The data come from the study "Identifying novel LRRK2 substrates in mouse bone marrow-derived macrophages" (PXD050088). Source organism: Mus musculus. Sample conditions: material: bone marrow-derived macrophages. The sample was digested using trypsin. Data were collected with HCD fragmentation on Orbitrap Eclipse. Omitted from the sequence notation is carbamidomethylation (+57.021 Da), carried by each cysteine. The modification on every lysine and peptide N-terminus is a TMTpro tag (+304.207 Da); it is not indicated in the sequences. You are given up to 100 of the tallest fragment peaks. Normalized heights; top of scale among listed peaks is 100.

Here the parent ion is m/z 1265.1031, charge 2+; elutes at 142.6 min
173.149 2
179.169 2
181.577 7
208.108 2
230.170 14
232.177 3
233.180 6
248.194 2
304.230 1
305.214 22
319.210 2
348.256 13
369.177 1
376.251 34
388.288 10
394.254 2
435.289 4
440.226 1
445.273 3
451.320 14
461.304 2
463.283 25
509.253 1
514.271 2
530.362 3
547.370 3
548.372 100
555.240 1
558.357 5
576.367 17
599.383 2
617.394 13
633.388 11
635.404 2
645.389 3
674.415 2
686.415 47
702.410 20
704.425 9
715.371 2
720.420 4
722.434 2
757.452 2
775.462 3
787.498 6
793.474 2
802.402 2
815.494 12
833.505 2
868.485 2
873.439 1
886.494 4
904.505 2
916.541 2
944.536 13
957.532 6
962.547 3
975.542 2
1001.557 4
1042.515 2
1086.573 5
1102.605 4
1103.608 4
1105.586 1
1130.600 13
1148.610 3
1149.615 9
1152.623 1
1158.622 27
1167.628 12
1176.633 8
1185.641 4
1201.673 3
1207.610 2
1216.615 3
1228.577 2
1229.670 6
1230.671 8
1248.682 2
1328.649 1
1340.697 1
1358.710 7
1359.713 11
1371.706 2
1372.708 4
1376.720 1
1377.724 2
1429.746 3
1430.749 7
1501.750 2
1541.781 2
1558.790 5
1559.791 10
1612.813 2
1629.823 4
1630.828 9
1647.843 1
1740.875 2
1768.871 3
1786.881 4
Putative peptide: ASLGS(ph)LEGEVEAEASS(ph)PK (0.95)
Modified residues: phosphorylation on S5 and phosphorylation on S16
Explained intensity: 56%
Bonds covered: 11 of 17
Taxon: Mus musculus
Fragment matches:
548.372 → y2
376.251 → b1
463.283 → b2
305.214 → tag ion
702.410 → b5-H3PO4
576.367 → b3
451.320 → y1
617.394 → y3-H3PO4
944.536 → b7-H3PO4
1130.600 → b9-H3PO4
348.256 → a1
815.494 → b6-H3PO4
633.388 → b4
704.425 → y4-H3PO4
1230.671 → b10-H3PO4 13C
1358.710 → b11-H3PO4
1229.670 → b10-H3PO4
1558.790 → b13-H3PO4
558.357 → b3-H2O
1629.823 → b14-H3PO4
1001.557 → b8-H3PO4
435.289 → a2
1429.746 → b12-H3PO4
530.362 → y2-H2O
445.273 → b2-H2O
775.462 → y5-H3PO4
1042.515 → b7
1228.577 → b9
975.542 → y7-H3PO4
904.505 → y6-H3PO4
715.371 → y3
802.402 → y4
873.439 → y5